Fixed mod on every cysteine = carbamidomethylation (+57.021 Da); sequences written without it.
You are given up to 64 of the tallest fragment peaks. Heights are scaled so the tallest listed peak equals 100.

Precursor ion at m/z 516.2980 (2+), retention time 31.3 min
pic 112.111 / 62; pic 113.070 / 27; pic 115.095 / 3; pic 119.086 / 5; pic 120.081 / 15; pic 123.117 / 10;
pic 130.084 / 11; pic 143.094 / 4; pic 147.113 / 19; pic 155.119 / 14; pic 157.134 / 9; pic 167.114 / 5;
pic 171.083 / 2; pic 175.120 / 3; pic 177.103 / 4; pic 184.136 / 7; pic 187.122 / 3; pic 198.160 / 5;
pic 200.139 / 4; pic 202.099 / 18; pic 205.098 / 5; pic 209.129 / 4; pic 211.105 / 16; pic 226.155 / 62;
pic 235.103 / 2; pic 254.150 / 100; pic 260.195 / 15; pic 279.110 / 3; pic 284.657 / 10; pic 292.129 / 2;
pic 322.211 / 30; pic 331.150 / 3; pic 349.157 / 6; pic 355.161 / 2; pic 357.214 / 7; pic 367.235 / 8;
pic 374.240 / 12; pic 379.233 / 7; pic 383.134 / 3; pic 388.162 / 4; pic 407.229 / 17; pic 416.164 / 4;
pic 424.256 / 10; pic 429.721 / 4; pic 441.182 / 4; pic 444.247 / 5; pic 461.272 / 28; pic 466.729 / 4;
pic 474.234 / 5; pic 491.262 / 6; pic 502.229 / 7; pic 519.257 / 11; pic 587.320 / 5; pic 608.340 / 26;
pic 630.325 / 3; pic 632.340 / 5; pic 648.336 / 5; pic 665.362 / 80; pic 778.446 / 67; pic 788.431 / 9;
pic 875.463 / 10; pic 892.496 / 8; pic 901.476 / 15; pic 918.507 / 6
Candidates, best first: {"(+26.02)-INLGFSNLK": 0.85, "other": 0.15}
PTMs: an acetaldehyde adduct on the N-terminus | Calculated monoisotopic mass: 1030.5811 Da | Matched intensity: 66% | From protein: Scavenger receptor cysteine-rich domain-containing protein DMBT1 (DMBT1, Q9UGM3) | Protein's organism: Homo sapiens | Order taken from the database: none
Ions assigned: {"b2": 254.150, "y6": 665.362, "y7": 778.446, "a1": 112.111, "a2": 226.155, "y4": 461.272, "y5": 608.340, "y1": 147.113, "b4-NH3": 407.229, "imm F": 120.081, "y2": 260.195, "y3": 374.240, "y1-NH3": 130.084, "b4": 424.256, "y8-NH3": 875.463, "y8": 892.496, "b3": 367.235, "y3-NH3": 357.214, "y6-NH3": 648.336, "internal-GF": 205.098, "y4-NH3": 444.247, "internal-GF-CO": 177.103, "internal-GFS": 292.129}

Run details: Source organism: Homo sapiens. The study tests whether human amniotic fluid glycoproteins bind the macrophage galactose-type C-type lectin (MGL, CLEC10A), a possible immunoregulatory route during pregnancy. Amniotic fluid proteins were isolated by MGL pull-down and by the GalNAc-binding lectins WFL and VVL, and identified by LC-MS/MS. MGL-isolated proteins were also separated by gel into fractions. Recorded for this sample: material: amniotic fluid. Peptides were produced with trypsin as the protease. The mass spectrometer used for acquisition was Orbitrap Exploris 480.